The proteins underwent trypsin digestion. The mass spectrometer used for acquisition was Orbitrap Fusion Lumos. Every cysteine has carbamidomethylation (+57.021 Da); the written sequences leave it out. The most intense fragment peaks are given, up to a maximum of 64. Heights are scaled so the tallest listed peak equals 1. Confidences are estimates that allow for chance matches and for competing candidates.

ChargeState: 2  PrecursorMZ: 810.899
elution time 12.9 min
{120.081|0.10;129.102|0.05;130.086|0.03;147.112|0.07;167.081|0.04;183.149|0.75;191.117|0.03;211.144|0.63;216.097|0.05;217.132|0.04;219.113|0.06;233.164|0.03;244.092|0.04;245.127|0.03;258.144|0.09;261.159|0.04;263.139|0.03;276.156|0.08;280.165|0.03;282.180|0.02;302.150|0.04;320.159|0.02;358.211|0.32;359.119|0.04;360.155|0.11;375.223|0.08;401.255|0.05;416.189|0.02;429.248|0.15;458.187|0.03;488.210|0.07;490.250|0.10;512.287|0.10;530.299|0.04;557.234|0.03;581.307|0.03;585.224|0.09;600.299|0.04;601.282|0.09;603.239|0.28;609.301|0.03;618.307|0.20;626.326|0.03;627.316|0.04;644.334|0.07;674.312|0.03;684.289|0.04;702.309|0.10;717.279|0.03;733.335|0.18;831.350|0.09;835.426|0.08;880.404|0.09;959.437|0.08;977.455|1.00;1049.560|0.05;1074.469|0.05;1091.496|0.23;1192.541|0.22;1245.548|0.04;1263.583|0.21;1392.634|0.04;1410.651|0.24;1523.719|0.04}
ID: PLFATNPFDQDVEK (confidence 99%)
Modified residues: none | Formula: C74H109N17O24 | Calculated monoisotopic mass: 1619.7831 Da | Cleavages seen: 12 of 13 | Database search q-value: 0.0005 | Measured neutral mass: 1619.783 Da
Peak labels:
{120.081|0.10 imm F;129.102|0.05 y1-H2O;130.086|0.03 y1-NH3;147.112|0.07 y1;167.081|0.04 unassigned;183.149|0.75 a2;191.117|0.03 internal FA-CO;211.144|0.63 b2;216.097|0.05 internal TN;217.132|0.04 internal PF-CO;219.113|0.06 internal FA;233.164|0.03 internal LF-CO;244.092|0.04 internal DQ;245.127|0.03 internal PF;258.144|0.09 y2-H2O;261.159|0.04 internal LF;263.139|0.03 unassigned;276.156|0.08 y2;280.165|0.03 unassigned;282.180|0.02 unassigned;302.150|0.04 internal FAT-H2O;320.159|0.02 internal FAT;358.211|0.32 b3;359.119|0.04 internal DQD;360.155|0.11 internal PFD;375.223|0.08 y3;401.255|0.05 a4;416.189|0.02 unassigned;429.248|0.15 b4;458.187|0.03 internal DQDV;488.210|0.07 internal PFDQ;490.250|0.10 y4;512.287|0.10 b5-H2O;530.299|0.04 b5;557.234|0.03 unassigned;581.307|0.03 unassigned;585.224|0.09 unassigned;600.299|0.04 y5-H2O;601.282|0.09 y5-NH3;603.239|0.28 internal PFDQD;609.301|0.03 unassigned;618.307|0.20 y5;626.326|0.03 b6-H2O;627.316|0.04 b6-NH3;644.334|0.07 b6;674.312|0.03 unassigned;684.289|0.04 unassigned;702.309|0.10 internal PFDQDV;717.279|0.03 unassigned;733.335|0.18 y6;831.350|0.09 unassigned;835.426|0.08 unassigned;880.404|0.09 y7;959.437|0.08 y8-H2O;977.455|1.00 y8;1049.560|0.05 unassigned;1074.469|0.05 y9-NH3;1091.496|0.23 y9;1192.541|0.22 y10;1245.548|0.04 unassigned;1263.583|0.21 y11;1392.634|0.04 y12-H2O;1410.651|0.24 y12;1523.719|0.04 unassigned}